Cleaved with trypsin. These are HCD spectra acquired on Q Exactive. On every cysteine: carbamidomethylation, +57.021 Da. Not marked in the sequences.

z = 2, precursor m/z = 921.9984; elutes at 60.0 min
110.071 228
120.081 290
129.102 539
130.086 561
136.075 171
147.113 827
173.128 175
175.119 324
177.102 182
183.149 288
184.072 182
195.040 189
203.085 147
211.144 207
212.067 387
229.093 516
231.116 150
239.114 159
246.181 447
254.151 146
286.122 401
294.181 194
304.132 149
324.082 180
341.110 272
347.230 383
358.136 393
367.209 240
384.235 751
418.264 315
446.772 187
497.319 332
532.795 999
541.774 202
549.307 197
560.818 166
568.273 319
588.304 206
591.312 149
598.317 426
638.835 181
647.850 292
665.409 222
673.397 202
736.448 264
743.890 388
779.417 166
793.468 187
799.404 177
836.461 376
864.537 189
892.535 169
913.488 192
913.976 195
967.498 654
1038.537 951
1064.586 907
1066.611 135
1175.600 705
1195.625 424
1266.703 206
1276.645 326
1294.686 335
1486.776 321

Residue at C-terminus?
K (lysine).

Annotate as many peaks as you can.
{"y1+": 147.113, "y2+": 246.181, "y3+": 347.230, "y4+": 418.264, "y5+": 549.307, "y7+": 779.417, "b3+": 384.235, "b4+": 497.319, "b6+": 665.409, "b7+": 736.448, "b8+": 793.468, "b9+": 892.535, "b9++": 446.772, "b11+": 1064.586, "b11++": 532.795, "b12+": 1195.625, "b12++": 598.317, "b13+": 1294.686, "b13++": 647.850, "y1-H2O+": 129.102, "y1-NH3+": 130.086, "b3-NH3+": 367.209, "a9+": 864.537, "a13+": 1266.703, "prec-NH3++": 913.488, "int(LP-CO)": 183.149, "int(MA)": 203.085, "int(LP)": 211.144, "int(MV)": 231.116, "int(MAT-H2O)": 286.122, "int(MAT)": 304.132}

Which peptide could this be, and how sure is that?
LNRLPAAGVGDMVMATVK (99%)
Probably mixed in: NNEPLTHAMYNLASLR [z=2] - y1+ 175.119, b2+ 229.093, b3+ 358.136, b5+ 568.273, y6+ 673.397, y7+ 836.461, y8+ 967.498, y9+ 1038.537, y10+ 1175.600, y11+ 1276.645, y13+ 1486.776